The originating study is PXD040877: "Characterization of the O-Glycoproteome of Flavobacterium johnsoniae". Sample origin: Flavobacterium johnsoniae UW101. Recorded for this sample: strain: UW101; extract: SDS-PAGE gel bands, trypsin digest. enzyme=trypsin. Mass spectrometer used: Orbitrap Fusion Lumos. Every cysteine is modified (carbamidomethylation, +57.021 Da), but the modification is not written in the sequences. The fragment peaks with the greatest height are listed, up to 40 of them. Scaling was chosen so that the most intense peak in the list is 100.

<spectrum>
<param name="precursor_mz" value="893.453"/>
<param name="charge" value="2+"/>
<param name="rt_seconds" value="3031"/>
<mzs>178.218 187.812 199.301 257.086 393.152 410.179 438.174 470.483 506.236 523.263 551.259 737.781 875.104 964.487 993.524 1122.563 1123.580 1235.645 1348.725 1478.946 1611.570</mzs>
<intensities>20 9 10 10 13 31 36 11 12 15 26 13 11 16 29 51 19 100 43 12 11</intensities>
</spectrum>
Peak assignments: 993.524: y8, 1122.563: y9, 1235.645: y10, 1348.725: y11, 438.174: b4, 551.259: b5, 410.179: a4, 523.263: a5
Shortlist: {"DANHLIEEFMLLANR": "very likely"}
PTMs: none
Intensity explained: 66%
Cleavages seen: 4 of 14
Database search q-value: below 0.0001
Taxon: Flavobacterium johnsoniae
Observed mass: 1784.891 Da
Order taken from the database: D1-H4, E8-R15